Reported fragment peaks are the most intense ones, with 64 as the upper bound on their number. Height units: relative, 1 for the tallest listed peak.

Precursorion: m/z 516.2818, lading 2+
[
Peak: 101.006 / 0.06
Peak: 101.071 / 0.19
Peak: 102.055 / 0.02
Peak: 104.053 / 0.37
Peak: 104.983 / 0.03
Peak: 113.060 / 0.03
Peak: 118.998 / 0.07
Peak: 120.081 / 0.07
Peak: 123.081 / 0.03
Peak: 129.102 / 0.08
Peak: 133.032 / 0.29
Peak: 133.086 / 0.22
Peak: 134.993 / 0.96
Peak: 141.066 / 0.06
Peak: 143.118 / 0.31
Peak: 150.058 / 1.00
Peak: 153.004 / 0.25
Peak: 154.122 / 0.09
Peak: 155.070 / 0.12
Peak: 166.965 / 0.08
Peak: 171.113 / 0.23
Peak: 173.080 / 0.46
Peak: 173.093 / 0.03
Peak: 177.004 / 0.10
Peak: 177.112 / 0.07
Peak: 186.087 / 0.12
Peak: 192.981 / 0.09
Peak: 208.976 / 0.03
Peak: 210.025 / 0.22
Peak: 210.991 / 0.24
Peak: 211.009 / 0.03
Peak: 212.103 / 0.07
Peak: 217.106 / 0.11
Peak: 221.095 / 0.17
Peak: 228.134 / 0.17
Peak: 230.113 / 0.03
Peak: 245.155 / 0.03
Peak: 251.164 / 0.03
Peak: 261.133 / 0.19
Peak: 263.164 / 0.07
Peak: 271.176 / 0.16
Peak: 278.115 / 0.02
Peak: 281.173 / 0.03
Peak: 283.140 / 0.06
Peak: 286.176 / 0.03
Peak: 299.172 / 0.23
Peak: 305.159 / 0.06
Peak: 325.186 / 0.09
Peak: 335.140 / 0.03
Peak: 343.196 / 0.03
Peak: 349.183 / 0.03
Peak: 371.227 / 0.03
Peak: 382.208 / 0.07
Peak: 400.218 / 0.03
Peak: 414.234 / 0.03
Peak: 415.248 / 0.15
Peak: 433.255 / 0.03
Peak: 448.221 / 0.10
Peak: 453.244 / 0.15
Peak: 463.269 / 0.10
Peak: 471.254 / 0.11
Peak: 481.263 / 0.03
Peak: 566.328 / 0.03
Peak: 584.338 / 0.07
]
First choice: AVQTAILGGAM (confidence 0.99)
Mass error: +0.9 ppm
Cleavages seen: 9 of 10
Protein match: Talin rod domain-containing protein 1 (TLNRD1, Q9H1K6)
Location: 283-293
Precursor neutral mass: 1030.549 Da
Residues the ladder does not order: A1-V2
Fragment matches:
* 101.07 = imm Q
* 104.05 = imm M
* 143.12 = a2
* 150.06 = y1
* 171.11 = b2
* 186.09 = internal GGA
* 221.10 = y2
* 228.13 = internal LGG
* 271.18 = a3
* 278.12 = y3
* 286.18 = internal TAI
* 299.17 = b3
* 335.14 = y4
* 382.21 = b4-18
* 400.22 = b4
* 414.23 = internal QTAI
* 448.22 = y5
* 453.24 = b5-18
* 471.25 = b5
* 566.33 = b6-18
* 584.34 = b6

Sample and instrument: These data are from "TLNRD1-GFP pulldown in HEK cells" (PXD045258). Organism(s): Homo sapiens. Conditions of this sample: strain: HEK293T; material: cell lysate; genotype: transient expression of GFP-TLNRD1; treatment: GFP-TLNRD1 bait; medium: DMEM with 10% fetal bovine serum; extract: GFP-Trap pulldown. Digest: trypsin. The instrument was Orbitrap Fusion Lumos, and the fragmentation method was HCD.